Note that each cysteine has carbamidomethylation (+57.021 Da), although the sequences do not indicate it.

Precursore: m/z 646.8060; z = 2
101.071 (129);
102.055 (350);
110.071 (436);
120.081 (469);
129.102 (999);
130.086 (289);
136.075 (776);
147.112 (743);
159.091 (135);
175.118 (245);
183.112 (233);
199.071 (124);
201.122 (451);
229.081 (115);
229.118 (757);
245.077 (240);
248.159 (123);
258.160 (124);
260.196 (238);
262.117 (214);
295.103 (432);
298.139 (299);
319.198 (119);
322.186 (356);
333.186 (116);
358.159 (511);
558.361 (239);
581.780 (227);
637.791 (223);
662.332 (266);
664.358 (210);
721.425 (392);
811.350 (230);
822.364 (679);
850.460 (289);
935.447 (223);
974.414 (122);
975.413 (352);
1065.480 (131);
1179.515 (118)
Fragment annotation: y1 +K at 147.112 | y2 +T at 248.159 | y3 +A at 319.198 | y6 +N(+0.98)DI at 662.332 | y7 +C at 822.364 | y8 +L at 935.447 | y10 +DE at 1179.515 | b2 +LD at 229.118 | b3 +E at 358.159 | b8 at 974.414 | y1-H2O at 129.102 | y1-NH3 at 130.086 | a2 at 201.122 | precursor-H2O^2 at 637.791 | E immonium at 102.055
ID: LDELCN(+0.98)DIATK
Chance of being right: 99%
Competing matches: -
Molecular formula: C53H89N13O22S; Monoisotopic mass: 1291.5966 Da; Measured neutral mass: 1291.597 Da; Order taken from the database: N6-I8

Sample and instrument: The sample derives from Homo sapiens. Recorded for this sample: strain: K562; treatment: none (nuclear proteome); extract: nuclear extract, FASP digest; method: label-free, SAX fractionation; fraction: SAX pH 5. Digestion: trypsin. Precursor fragmentation: HCD.